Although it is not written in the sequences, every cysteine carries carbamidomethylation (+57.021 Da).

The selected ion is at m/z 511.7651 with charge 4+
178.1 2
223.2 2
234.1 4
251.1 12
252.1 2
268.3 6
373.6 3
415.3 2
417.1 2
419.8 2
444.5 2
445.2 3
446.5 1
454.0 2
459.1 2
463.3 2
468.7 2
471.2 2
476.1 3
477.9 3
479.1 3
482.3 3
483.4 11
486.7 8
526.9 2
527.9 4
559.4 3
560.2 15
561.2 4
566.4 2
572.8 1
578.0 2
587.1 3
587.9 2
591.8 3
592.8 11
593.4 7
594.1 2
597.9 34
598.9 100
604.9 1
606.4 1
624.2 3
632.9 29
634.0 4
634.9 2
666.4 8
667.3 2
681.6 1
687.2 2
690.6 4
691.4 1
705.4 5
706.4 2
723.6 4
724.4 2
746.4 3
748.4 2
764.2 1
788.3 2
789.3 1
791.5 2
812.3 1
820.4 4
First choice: LHPDK(+8)NPNNPNAHGDFLK(+8), 99%
Mods: a heavy SILAC label on K5 and a heavy SILAC label on K18
Formula: C77[13C]12H134N24[15N]4O27
Matched intensity: 39%
Bond coverage: 5 of 17
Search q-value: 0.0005
Organism: Homo sapiens
Precursor neutral mass: 2043.031 Da
Stretches of unproven order: L1-H2, P3-D4, K5-N6, P7-D15, L17-K18
Peak annotations: 251.1 -> b2+; 268.3 -> y2+; 415.3 -> y3+; 592.8 -> y16-H2O+++ or b16+++; 598.9 -> y16+++; 666.4 -> y12++; 791.5 -> y14++

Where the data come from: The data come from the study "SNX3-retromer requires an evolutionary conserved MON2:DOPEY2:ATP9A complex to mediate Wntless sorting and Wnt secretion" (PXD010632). Species sampled: Homo sapiens. Sample conditions: strain: RPE-1; material: cell lysate; extract: GFP nanotrap immunoprecipitation; silac channels: GFP (light), GFP-SNX3 (medium), GFP-SNX12 (heavy). The digestion used trypsin. The peptide ions were fragmented by CID; the mass spectrometer was LTQ Orbitrap Velos. Fragment masses are of low resolution, good to about 0.5 m/z.